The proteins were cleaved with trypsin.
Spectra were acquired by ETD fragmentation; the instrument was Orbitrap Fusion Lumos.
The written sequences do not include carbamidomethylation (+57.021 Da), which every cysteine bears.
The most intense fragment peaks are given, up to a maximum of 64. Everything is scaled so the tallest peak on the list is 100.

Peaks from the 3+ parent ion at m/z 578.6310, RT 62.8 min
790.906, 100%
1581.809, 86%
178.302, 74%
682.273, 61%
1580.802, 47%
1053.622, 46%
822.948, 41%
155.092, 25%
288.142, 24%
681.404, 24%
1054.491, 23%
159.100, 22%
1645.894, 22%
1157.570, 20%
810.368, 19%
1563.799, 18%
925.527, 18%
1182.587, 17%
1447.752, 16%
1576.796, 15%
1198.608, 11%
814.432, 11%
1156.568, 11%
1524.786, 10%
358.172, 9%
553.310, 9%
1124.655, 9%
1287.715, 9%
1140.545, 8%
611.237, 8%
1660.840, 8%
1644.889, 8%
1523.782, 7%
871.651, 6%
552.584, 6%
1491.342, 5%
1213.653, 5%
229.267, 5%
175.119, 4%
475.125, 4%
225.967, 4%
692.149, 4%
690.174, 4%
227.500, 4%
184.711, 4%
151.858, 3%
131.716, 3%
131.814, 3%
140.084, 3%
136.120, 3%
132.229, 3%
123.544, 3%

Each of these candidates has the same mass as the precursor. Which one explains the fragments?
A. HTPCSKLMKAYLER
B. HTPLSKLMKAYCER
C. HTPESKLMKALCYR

B = HTPLSKLMKAYCER.

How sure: 99%
Ion assignments: 155.092 c1, 159.100 z1, 175.119 y1, 288.142 z2, 553.310 c5, 611.237 z4, 681.404 c6, 682.273 z5, 790.906 z13^2+, 810.368 z6, 925.527 c8, 1053.622 c9, 1054.491 z8, 1124.655 c10, 1182.587 z9, 1198.608 y9, 1287.715 c11, 1447.752 c12, 1576.796 c13, 1580.802 z13, 1581.809 z13+H